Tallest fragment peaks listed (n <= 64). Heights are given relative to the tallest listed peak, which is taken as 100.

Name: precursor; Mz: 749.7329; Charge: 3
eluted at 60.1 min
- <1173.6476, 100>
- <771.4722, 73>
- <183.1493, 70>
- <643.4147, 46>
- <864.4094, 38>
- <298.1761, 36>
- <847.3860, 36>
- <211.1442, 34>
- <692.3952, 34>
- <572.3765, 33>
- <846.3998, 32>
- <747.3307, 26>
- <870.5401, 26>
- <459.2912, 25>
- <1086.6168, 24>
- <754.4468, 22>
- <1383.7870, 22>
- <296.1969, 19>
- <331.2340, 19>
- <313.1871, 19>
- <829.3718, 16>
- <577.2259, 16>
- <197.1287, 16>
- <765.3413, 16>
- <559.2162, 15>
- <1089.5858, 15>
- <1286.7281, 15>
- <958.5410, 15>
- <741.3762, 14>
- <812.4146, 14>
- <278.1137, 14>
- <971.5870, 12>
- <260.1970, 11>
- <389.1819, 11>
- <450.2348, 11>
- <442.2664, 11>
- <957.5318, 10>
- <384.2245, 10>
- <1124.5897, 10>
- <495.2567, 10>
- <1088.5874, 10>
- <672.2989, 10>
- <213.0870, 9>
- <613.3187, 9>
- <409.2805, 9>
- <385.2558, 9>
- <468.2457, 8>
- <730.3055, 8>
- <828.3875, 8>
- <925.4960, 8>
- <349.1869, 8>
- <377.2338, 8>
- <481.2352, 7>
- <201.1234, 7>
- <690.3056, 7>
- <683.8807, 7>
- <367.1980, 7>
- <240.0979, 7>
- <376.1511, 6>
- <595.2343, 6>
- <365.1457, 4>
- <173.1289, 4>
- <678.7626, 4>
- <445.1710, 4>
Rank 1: ETYNSLGVPISS(+27.99)TVQAIQAIK
Confidence: highly likely, 85%
Lower-ranked matches: other (less likely, 15%)
Mods: formylation on S12
Calculated mass: 2246.1794 Da
Precursor error: -1.1 ppm
Cleavages seen: 14 of 20
Source protein: Allophycocyanin beta chain (apcB, Q01952)
Residues the ladder does not order: E1-S5, L6-G7, I20-K21
Peak annotations:
- <1173.6476, 100> <y11>
- <771.4722, 73> <y7>
- <183.1493, 70> <internal PI-CO>
- <643.4147, 46> <y6>
- <864.4094, 38> <b8>
- <298.1761, 36> <internal PIS>
- <847.3860, 36> <b8-NH3>
- <211.1442, 34> <internal PI>
- <692.3952, 34> <y13²⁺>
- <572.3765, 33> <y5>
- <846.3998, 32> <b8-H2O>
- <747.3307, 26> <b7-H2O>
- <870.5401, 26> <y8>
- <459.2912, 25> <y4>
- <1086.6168, 24> <y10>
- <754.4468, 22> <y7-NH3>
- <1383.7870, 22> <y13>
- <296.1969, 19> <unknown>
- <331.2340, 19> <y3>
- <313.1871, 19> <internal QAI>
- <829.3718, 16> <unknown>
- <577.2259, 16> <b5-H2O>
- <197.1287, 16> <internal VP>
- <765.3413, 16> <b7>
- <559.2162, 15> <unknown>
- <1089.5858, 15> <unknown>
- <1286.7281, 15> <y12>
- <958.5410, 15> <unknown>
- <741.3762, 14> <unknown>
- <812.4146, 14> <unknown>
- <278.1137, 14> <internal YN>
- <971.5870, 12> <y9>
- <260.1970, 11> <y2>
- <389.1819, 11> <unknown>
- <450.2348, 11> <unknown>
- <442.2664, 11> <y4-NH3>
- <957.5318, 10> <unknown>
- <384.2245, 10> <internal AIQA>
- <1124.5897, 10> <unknown>
- <495.2567, 10> <unknown>
- <1088.5874, 10> <unknown>
- <672.2989, 10> <unknown>
- <213.0870, 9> <b2-H2O>
- <613.3187, 9> <internal PISS(+27.99)TV>
- <409.2805, 9> <unknown>
- <385.2558, 9> <unknown>
- <468.2457, 8> <unknown>
- <730.3055, 8> <unknown>
- <828.3875, 8> <unknown>
- <925.4960, 8> <unknown>
- <349.1869, 8> <unknown>
- <377.2338, 8> <unknown>
- <481.2352, 7> <unknown>
- <201.1234, 7> <internal SL>
- <690.3056, 7> <b6-H2O>
- <683.8807, 7> <y13-NH3²⁺>
- <367.1980, 7> <unknown>
- <240.0979, 7> <unknown>
- <376.1511, 6> <b3-H2O>
- <595.2343, 6> <b5>
- <365.1457, 4> <internal YNS>
- <173.1289, 4> <internal SL-CO>
- <678.7626, 4> <unknown>
- <445.1710, 4> <unknown>

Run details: The biological source of the sample is Synechocystis sp. PCC 6803 substr. GT-I. Enzymatic digestion was performed using trypsin. Spectra were recorded on Q Exactive HF using HCD fragmentation.